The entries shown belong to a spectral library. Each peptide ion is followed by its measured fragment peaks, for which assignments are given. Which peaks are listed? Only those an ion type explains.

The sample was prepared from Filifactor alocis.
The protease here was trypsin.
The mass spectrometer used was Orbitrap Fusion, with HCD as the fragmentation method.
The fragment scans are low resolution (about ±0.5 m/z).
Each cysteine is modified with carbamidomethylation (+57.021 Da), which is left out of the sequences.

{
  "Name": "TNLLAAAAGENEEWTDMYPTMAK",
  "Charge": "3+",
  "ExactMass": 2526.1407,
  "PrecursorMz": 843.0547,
  "MZ": [547.22, 1057.38, 216.01, 956.35, 158.99, 329.15, 1243.38, 710.24, 1058.34, 548.31, 584.37, 957.45, 1244.46, 1372.53, 709.40, 513.27, 529.23, 655.20, 349.17, 638.30],
  "h": [100, 60, 54, 51, 50, 36, 32, 28, 25, 24, 20, 19, 16, 16, 14, 14, 13, 12, 11, 10],
  "annotation": ["y5", "y9", "b2", "y8", "imm(W)", "b3", "y10", "y6", "y9 isotope", "y5 isotope", "b6", "y8 isotope", "y10 isotope", "y11", "b8-NH3", "b5", "y5-H2O or y9^2+", "b7", "y3", "b7-NH3"]
}
ID confidence: 99%

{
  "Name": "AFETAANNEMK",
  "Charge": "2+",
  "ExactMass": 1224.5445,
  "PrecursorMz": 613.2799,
  "MZ": [191.11, 878.32, 1007.30, 219.06, 777.29, 706.19, 635.23, 1008.25, 989.36, 879.34, 707.13, 778.32, 348.07, 521.19, 147.14, 278.16, 449.22, 502.13, 948.53],
  "h": [100, 57, 56, 45, 40, 36, 22, 18, 15, 14, 14, 12, 11, 11, 10, 9, 6, 4, 4],
  "annotation": ["a2", "y8", "y9", "b2", "y7", "y6", "y5", "y9 isotope", "y9-H2O", "y8 isotope", "y6 isotope", "y7 isotope", "b3", "y4", "y1", "y2", "b4", "b5-H2O", "b9"]
}
ID confidence: 99%

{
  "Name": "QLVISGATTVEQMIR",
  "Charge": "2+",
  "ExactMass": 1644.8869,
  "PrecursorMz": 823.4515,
  "MZ": [1192.45, 814.55, 1305.55, 341.07, 1193.45, 1105.48, 242.04, 1404.56, 1106.52, 1306.53, 977.41, 214.14, 1405.65, 1048.55, 876.45, 324.07, 224.21, 547.23, 676.53, 323.12, 978.56, 524.36, 1049.43, 436.31, 454.35, 877.52],
  "h": [100, 67, 63, 56, 52, 42, 39, 30, 24, 23, 22, 21, 16, 14, 12, 12, 11, 9, 8, 8, 8, 7, 7, 5, 5, 5],
  "annotation": ["y11", "p-H2O^2+", "y12", "b3", "y11 isotope", "y10", "b2", "y13", "y10 isotope", "y12 isotope", "y8", "a2", "y13 isotope", "y9", "y7", "b3-NH3", "b2-H2O", "y4", "y5", "b3-H2O", "y8 isotope", "b5-NH3", "y9 isotope", "b4-H2O", "b4", "y7 isotope"]
}
ID confidence: 99%

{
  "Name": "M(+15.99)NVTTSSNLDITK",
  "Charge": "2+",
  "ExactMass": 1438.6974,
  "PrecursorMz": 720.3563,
  "MZ": [1079.37, 361.11, 262.01, 978.43, 877.35, 979.51, 1178.54, 248.03, 1179.55, 711.60, 790.38, 462.08, 476.18, 878.42, 245.08, 444.10],
  "h": [100, 67, 56, 42, 19, 17, 17, 14, 11, 10, 10, 9, 8, 8, 7, 5],
  "annotation": ["y10 or b10", "y3 or b3", "b2", "y9", "y8", "y9 isotope", "y11", "y2", "y11 isotope", "p-H2O^2+", "y7", "b4", "y4", "y8 isotope", "b2-NH3", "b4-H2O"]
}
ID confidence: 99%